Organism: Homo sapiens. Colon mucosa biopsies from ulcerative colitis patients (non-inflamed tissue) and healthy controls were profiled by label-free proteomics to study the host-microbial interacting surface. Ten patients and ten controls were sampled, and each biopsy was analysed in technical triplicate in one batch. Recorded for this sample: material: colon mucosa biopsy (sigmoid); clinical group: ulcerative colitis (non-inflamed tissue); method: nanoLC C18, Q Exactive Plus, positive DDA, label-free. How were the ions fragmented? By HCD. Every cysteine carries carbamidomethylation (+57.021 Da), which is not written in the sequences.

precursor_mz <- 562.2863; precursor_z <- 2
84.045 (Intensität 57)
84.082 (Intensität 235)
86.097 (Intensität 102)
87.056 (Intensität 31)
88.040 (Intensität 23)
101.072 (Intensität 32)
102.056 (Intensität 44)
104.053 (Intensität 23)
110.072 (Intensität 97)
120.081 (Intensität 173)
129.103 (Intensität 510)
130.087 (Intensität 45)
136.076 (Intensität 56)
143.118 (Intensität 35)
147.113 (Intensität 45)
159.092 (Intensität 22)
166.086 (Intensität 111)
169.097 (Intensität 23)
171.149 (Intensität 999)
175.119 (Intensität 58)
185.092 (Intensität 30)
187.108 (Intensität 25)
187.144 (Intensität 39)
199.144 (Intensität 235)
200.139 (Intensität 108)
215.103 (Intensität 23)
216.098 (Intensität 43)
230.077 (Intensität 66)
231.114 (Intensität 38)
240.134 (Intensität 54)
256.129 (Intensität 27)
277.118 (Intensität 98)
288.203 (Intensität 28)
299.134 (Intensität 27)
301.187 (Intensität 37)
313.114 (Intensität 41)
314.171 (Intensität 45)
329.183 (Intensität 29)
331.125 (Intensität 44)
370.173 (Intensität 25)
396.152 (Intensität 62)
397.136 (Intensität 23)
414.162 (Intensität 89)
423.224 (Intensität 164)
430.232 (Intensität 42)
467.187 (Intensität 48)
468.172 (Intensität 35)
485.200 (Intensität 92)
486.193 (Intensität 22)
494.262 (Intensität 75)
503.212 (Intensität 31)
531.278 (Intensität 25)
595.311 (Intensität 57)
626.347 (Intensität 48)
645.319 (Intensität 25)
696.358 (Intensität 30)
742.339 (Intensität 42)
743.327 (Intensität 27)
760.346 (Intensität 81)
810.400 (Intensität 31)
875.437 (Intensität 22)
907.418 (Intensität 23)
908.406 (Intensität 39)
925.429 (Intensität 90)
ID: VVDNTTAKEF
Confidence in the match: 0.99
Mods: none
Molecular formula: C49H78N12O18
Calculated monoisotopic mass: 1122.5557 Da
Precursor mass error: +2.1 ppm
Neutral mass: 1122.558 Da
Labelled peaks: {"84.05": "E-H2O immonium", "84.08": "K-NH3 immonium", "87.06": "N immonium", "88.04": "D immonium", "102.06": "E immonium", "120.08": "F immonium", "166.09": "y1", "171.15": "a2", "187.11": "int. VD-CO", "199.14": "b2", "200.14": "int. AK", "215.10": "int. VD", "216.10": "int. NT", "230.08": "int. DN", "277.12": "y2-H2O", "301.19": "int. TAK", "313.11": "int. DNT-H2O", "314.17": "b3", "329.18": "int. AKE", "331.13": "int. DNT", "423.22": "y3", "430.23": "int. TAKE", "494.26": "y4", "595.31": "y5", "696.36": "y6", "810.40": "y7", "907.42": "y8-H2O", "908.41": "y8-NH3", "925.43": "y8"}